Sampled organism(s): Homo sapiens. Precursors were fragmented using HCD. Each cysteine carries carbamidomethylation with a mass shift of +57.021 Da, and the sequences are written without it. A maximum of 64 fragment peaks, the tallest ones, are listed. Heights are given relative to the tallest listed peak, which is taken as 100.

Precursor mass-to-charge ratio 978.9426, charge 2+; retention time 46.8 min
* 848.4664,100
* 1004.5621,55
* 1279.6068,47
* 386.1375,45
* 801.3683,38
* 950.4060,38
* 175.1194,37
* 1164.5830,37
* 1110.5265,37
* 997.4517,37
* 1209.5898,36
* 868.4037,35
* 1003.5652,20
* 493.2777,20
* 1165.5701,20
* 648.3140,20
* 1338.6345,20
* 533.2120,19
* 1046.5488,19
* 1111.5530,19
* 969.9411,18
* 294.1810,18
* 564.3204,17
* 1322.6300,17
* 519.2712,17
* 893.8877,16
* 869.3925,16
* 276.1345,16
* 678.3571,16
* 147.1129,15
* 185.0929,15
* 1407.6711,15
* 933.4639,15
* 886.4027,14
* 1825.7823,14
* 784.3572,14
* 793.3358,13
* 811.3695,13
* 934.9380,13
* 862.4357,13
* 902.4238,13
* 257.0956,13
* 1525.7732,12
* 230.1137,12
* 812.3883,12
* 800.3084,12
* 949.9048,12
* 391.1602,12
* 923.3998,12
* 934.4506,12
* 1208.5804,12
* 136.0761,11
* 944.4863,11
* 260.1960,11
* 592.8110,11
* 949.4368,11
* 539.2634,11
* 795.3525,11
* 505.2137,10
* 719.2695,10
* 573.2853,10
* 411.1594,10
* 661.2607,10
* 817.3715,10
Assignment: CLEFQDCGVGLNAAQFK (90%)
Molecular formula: C84H129N23O27S2
Cleavages seen: 10 of 16
Source protein: Ribonuclease P protein subunit p14 (RPP14, O95059)
Protein positions: 25-41
Organism: Homo sapiens
Measured neutral mass: 1955.871 Da
Marked peaks:
ion	m/z
y(1)	147.1129
y(2)	294.1810
y(4)	493.2777
y(5)	564.3204
y(6)	678.3571
y(8)	848.4664
y(10)	1004.5621
y(11)	1164.5830
y(12)	1279.6068
y(13)	1407.6711
b(5)-NH3	661.2607
precursor-H2O 2+	969.9411
int(FQD)	391.1602